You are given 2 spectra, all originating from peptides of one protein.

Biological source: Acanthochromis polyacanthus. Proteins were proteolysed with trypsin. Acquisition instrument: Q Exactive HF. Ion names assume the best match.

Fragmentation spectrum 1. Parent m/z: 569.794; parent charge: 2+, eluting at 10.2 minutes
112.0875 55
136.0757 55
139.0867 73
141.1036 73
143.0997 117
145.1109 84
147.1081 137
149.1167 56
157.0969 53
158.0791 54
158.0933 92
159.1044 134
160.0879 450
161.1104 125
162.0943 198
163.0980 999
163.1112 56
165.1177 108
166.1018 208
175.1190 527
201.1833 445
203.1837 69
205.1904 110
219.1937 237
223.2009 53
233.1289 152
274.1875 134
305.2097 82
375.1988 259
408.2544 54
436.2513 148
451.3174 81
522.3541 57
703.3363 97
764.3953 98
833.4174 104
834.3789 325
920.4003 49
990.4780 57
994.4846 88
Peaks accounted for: 175.1190 = y1 +R; 375.1988 = y3 +AE; 703.3363 = y6 +VND; 436.2513 = b1 +[iTRAQ8plex]-M; 764.3953 = b4 +VND; 158.0933 = y1-NH3; 408.2544 = a1; 112.0875 = immonium R-NH3
Peptide candidates:
1. [iTRAQ8plex]-MVNDAER (85%)
2. another sequence or form (15%)

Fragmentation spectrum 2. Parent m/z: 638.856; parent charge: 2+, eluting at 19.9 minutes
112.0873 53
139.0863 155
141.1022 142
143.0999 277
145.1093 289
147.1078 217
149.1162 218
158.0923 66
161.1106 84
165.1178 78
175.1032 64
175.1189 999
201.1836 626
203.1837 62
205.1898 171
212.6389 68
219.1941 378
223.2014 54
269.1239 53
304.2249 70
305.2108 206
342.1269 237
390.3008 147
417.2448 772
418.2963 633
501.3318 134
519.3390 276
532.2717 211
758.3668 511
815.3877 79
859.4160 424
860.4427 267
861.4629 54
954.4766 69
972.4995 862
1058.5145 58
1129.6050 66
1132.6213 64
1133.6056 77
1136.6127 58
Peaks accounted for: 175.1189 = y1 +R; 417.2448 = y3 +IE; 532.2717 = y4 +D; 758.3668 = y6 +PE; 859.4160 = y7 +T; 418.2963 = b1 +[iTRAQ8plex]-L; 519.3390 = b2 +T; 158.0923 = y1-NH3; 501.3318 = b2-H2O; 390.3008 = a1; 342.1269 = internal PED; 112.0873 = immonium R-NH3; 305.2108 = intact tag
Peptide candidates:
1. [iTRAQ8plex]-LTPEDIER (98%)

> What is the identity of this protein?
Heat shock protein 5 (A0A3Q1F701).

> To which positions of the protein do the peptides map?
LTPEDIER (212-219), MVNDAER (220-226).

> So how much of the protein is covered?
4%, that is 15 of 335 residues.